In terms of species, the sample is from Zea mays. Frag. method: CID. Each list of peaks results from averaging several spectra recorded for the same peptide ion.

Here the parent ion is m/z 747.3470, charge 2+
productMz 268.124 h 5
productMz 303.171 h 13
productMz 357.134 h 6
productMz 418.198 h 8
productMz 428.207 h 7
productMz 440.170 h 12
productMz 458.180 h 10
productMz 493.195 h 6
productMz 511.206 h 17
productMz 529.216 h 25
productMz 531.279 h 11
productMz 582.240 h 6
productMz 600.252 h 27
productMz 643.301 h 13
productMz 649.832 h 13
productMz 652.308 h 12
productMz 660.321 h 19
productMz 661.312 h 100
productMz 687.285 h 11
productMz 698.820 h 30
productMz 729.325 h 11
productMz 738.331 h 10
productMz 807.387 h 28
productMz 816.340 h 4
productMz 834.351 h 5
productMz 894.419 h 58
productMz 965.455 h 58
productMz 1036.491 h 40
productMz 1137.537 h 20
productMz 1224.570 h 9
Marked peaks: y2 +QR = 303.17 | y3 +D = 418.20 | y4 +L = 531.28 | y5 +E = 660.32 | y6 +F = 807.39 | y7 +S = 894.42 | y8 +A = 965.46 | y9 +A = 1036.49 | y10 +T = 1137.54 | y11 +S = 1224.57 | y12++ +P = 661.31 | b4 = 357.13 | b5 +T = 458.18 | b6 +A = 529.22 | b7 +A = 600.25 | b8 +S = 687.29 | b9 +F = 834.35 | y12-H2O++ = 652.31 | b5-H2O = 440.17 | b6-H2O = 511.21 | b7-H2O = 582.24 | b9-H2O = 816.34 | precursor-H2O++ = 738.33 | int PSTAA = 428.21
Candidate sequences:
1) GDPSTAASFELDQR	almost certain
Formula: C62H96N18O25; Calculated mass: 1492.6794 Da; Share of listed intensity explained: 87%